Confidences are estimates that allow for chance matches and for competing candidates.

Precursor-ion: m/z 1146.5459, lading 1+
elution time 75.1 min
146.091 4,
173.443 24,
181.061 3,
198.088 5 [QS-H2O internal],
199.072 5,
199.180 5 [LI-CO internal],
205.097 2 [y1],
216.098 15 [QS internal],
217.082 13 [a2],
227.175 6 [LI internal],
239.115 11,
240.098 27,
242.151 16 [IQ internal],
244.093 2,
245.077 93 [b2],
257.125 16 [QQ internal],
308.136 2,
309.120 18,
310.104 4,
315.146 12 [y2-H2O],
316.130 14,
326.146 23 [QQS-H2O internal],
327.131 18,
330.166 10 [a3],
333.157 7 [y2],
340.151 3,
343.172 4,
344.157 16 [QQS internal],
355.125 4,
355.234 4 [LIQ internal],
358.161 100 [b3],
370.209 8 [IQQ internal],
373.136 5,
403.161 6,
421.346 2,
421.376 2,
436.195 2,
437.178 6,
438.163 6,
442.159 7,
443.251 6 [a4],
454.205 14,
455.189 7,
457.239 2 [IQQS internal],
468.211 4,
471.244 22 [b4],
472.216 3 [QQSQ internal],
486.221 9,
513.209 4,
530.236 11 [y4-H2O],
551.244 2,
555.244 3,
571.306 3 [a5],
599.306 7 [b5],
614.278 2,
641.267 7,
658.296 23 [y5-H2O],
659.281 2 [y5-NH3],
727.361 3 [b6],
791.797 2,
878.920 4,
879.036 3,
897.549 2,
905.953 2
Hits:
1) DELIQQSQW | very strong, 99%
Formula: C50H75N13O18
Calculated mass: 1145.5353 Da
Precursor mass error: +2.9 ppm
Matched intensity: 64%
Backbone bonds with an ion: 7 of 8
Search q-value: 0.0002
Protein's organism: Homo sapiens
Measured neutral mass: 1145.539 Da

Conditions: This sample is of Homo sapiens origin. No protease digestion was performed before the peptides were measured. The experiment used Orbitrap Fusion as its mass spectrometer.